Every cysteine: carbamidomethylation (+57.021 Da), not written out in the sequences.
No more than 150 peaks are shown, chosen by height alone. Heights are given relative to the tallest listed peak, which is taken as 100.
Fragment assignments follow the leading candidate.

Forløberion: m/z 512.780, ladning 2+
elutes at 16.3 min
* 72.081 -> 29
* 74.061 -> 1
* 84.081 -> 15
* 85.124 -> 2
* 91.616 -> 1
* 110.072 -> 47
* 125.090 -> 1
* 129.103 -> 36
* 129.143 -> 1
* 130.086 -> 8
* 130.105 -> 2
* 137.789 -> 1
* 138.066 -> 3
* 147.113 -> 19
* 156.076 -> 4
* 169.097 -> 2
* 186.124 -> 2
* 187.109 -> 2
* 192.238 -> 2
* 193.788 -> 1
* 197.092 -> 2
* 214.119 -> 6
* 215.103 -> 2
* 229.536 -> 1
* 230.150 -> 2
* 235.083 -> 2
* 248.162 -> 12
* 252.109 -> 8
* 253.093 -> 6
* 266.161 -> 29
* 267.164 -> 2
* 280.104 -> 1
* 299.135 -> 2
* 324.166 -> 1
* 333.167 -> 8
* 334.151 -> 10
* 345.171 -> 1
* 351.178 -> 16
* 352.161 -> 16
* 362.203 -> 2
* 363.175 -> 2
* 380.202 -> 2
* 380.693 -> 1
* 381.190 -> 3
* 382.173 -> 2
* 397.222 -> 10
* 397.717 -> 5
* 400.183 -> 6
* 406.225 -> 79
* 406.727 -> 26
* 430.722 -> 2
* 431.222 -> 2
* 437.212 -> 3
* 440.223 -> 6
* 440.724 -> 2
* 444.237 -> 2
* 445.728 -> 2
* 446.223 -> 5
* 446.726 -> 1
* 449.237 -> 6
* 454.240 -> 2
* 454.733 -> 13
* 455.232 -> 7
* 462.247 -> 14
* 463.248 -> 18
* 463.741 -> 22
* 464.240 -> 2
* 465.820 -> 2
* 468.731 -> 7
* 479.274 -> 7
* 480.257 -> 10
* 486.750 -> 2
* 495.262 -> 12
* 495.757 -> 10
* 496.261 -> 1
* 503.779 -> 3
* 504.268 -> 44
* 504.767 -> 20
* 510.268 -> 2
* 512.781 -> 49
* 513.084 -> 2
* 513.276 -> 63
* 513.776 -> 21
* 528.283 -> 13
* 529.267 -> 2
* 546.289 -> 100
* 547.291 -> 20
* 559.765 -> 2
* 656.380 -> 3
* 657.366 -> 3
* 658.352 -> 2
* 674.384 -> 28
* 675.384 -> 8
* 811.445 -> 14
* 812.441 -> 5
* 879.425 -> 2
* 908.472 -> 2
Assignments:
147.113	y1 +K
248.162	y2 +T
362.203	y3 +N
449.237	y4 +S
546.289	y5 +P
674.384	y6 +K
811.445	y7 +H
406.225	y7^2
463.248	y8^2 +N
214.119	b2 +VN
351.178	b3 +H
479.274	b4 +K
129.103	y1-18
130.086	y1-17
230.150	y2-18
431.222	y4-18
528.283	y5-18
529.267	y5-17
656.380	y6-18
397.222	y7-18^2
397.717	y7-17^2
454.240	y8-18^2
454.733	y8-17^2
197.092	b2-17
333.167	b3-18
334.151	b3-17
462.247	b4-17
380.202	b7-18^2
380.693	b7-17^2
430.722	b8-18^2
186.124	a2
503.779	p-18^2
504.268	p-17^2
512.781	p^2
252.109	internal-NH
266.161	internal-HK
299.135	internal-PSN
400.183	internal-PSNT
72.081	immonium V
74.061	immonium T
84.081	immonium K-17
110.072	immonium H
130.105	y1-18 isotope
267.164	internal-HK isotope
406.727	y7^2 isotope
455.232	y8-17^2 isotope
504.767	p-17^2 isotope
547.291	y5 isotope
675.384	y6 isotope
812.441	y7 isotope
Best match: VNHKPSNTK (firm, 99%)
Calculated monoisotopic mass: 1023.5461 Da
Intensity explained: 76%
Bonds covered: 8 of 8
Measured neutral mass: 1023.545 Da
Residues the ladder does not order: none

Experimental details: The sample was prepared from Homo sapiens. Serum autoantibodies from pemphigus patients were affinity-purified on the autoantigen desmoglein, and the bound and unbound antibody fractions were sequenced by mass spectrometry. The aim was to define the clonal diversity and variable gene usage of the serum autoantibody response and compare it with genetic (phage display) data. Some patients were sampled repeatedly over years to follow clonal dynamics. Ions fragmented via HCD.